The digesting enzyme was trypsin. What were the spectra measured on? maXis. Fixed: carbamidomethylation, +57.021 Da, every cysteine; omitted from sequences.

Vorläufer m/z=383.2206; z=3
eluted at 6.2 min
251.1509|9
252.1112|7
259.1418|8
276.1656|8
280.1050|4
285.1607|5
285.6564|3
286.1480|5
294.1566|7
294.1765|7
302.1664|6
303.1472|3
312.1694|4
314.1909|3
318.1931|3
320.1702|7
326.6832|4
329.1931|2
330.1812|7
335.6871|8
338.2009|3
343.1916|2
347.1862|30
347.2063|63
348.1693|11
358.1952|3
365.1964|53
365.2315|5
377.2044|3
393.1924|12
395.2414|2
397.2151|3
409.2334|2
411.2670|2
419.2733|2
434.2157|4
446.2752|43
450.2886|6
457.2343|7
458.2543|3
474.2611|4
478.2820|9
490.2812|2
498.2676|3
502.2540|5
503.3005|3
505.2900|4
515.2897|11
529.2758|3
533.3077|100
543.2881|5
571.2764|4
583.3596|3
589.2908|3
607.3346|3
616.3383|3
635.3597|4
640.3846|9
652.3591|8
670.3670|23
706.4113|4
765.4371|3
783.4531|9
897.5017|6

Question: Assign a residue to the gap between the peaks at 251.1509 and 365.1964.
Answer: The match is asparagine (N): gap 114.0455, residue mass 114.0429.

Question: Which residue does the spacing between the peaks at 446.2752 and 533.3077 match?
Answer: Observed 87.0325, residue mass 87.0320, matched to serine (S).

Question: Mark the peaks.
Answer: 276.17 y2 +TR; 347.21 y3 +A; 446.28 y4 +V; 533.31 y5 +S; 670.37 y6 +H; 335.69 y6^2; 783.45 y7 +L; 897.50 y8 +N; 251.15 b2 +LH; 365.20 b3 +N; 478.28 b4 +L; 259.14 y2-17; 329.19 y3-18; 330.18 y3-17; 652.36 y6-18; 326.68 y6-18^2; 765.44 y7-18; 347.19 b3-18; 348.17 b3-17; 450.29 a4; 252.11 int. HN; 502.25 int. HNLH

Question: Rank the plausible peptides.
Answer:
- LHNLHSVATR (prob. 99%)

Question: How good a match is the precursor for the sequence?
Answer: Calculated m/z: 383.2159; error: +12.3 ppm.

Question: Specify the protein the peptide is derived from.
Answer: Ferritin (F2CZM9), residues 192 to 201 (not unique: other genes encoding it, 1).

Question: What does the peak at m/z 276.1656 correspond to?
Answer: m/z 276.1656 is y2: the last 2 residues (TR), charge 1+.

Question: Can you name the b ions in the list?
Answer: b2, b3 and b4.